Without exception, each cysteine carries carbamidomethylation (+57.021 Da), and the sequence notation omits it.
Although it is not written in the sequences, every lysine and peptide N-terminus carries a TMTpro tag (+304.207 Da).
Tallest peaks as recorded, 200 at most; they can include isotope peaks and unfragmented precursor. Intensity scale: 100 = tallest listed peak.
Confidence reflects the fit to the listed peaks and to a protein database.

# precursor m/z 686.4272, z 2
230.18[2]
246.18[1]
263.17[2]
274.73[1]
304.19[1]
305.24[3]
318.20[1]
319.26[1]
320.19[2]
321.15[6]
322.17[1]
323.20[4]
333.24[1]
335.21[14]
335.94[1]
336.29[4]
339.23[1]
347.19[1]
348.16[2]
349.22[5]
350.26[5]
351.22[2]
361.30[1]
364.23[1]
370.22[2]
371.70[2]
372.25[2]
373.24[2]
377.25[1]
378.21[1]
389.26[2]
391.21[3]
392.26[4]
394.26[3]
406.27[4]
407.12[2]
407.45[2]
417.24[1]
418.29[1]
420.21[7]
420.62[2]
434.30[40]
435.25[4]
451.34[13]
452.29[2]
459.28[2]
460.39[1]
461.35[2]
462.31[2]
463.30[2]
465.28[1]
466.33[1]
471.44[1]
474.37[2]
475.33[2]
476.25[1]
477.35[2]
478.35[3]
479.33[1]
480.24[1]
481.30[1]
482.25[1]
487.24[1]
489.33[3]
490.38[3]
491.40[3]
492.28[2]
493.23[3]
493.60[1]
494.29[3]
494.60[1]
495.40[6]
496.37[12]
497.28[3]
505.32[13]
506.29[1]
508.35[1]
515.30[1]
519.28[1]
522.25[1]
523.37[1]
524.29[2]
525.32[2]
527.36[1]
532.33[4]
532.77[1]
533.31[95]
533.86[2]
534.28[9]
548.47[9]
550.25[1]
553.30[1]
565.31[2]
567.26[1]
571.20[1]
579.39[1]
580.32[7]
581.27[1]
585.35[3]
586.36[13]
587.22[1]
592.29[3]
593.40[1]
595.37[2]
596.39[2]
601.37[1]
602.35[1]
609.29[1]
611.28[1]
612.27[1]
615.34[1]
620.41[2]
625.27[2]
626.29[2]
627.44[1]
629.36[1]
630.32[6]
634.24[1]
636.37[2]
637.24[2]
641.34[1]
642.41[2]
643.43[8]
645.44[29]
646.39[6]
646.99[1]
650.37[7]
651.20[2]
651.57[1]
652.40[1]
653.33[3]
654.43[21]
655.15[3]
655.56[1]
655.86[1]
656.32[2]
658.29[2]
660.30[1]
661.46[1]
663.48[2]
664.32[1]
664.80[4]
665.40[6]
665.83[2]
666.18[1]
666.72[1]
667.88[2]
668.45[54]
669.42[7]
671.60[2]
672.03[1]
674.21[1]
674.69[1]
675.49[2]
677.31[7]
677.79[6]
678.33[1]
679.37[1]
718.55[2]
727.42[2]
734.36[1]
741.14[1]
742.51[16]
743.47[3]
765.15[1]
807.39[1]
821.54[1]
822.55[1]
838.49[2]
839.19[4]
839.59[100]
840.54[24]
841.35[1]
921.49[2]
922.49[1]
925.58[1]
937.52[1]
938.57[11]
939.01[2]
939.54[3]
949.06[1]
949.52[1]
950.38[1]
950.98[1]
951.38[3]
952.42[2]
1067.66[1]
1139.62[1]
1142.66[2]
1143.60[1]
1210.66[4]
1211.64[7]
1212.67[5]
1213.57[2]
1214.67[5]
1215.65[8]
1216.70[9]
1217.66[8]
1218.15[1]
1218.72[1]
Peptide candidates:
* EVPPPPK	confident, 99%
Calculated monoisotopic mass: 1370.8419 Da | Matched intensity: 43% | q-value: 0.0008 | Observed mass: 1370.840 Da
Assignments:
406.27 a1
434.30 b1
435.25 b1 13C
451.34 y1
452.29 y1 13C
505.32 a2
533.31 b2
548.47 y2
630.32 b3
645.44 y3
646.39 y3 13C
742.51 y4
743.47 y4 13C
839.59 y5
840.54 y5 13C
921.49 b6
922.49 b6 13C
938.57 y6

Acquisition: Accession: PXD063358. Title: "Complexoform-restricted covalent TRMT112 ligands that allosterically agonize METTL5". The sample was obtained from Homo sapiens. Chemical proteomic (activity-based protein profiling) study of bicyclopyrrolidine acrylamide stereoprobes to find proteins they engage stereoselectively in human cancer cells, leading to a TRMT112 ligand that acts only in the METTL5 complex. These runs are fractions of one TMT multiplex from protein-directed ABPP in Ramos cells pretreated with non-alkyne competitors or DMSO and then with stereomatched alkyne probes. Sample conditions: strain: Ramos; material: cells; extract: streptavidin enrichment of probe-labelled proteins (protein-directed ABPP); method: TMT multiplex, MS3, Orbitrap; multiplexed conditions: DMSO or competitors FWG-1A, FWG-1B, FWG-2A, FWG-2B (50 µM, 3 h) followed by alkyne probes FWG-3A, FWG-3B, FWG-4A, FWG-4B (10 µM, 1 h); fraction: 06. The protein sample was treated with trypsin for digestion. Tandem mass spectra were obtained by CID. Fragment m/z values are accurate only to about 0.5.